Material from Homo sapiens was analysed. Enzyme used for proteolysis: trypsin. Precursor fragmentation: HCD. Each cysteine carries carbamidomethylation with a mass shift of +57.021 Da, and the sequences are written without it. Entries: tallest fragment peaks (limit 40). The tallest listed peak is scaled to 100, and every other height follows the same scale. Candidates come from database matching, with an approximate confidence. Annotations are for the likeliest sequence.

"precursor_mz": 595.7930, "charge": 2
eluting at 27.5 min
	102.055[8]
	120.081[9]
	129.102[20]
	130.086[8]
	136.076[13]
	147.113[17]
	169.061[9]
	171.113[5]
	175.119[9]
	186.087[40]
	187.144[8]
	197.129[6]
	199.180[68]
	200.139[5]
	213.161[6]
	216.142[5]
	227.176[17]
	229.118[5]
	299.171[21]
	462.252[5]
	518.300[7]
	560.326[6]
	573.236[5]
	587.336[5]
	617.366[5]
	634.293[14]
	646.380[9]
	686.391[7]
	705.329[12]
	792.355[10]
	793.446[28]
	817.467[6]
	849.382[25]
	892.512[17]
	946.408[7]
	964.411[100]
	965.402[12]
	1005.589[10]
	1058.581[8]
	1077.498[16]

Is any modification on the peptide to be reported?
Yes, record deamidation on N3.

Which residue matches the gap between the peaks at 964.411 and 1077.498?
Peak-to-peak difference 113.087; matches leucine or isoleucine (L/I), residue mass 113.084.

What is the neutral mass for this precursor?
Multiplying (m/z − 1.00728) by 2 gives a neutral mass of 1189.571 Da.

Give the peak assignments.
175.12  y1 +R
462.25  y3 +TW
634.29  y5 +GD
705.33  y6 +A
792.36  y7 +S
849.38  y8 +G
964.41  y9 +N[Deamidated]
1077.50  y10 +L
227.18  b2 +LL
946.41  y9-H2O
199.18  a2
229.12  int(LN[Deamidated])

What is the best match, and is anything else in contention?
- LLN[Deamidated]GSAGDTWR, firm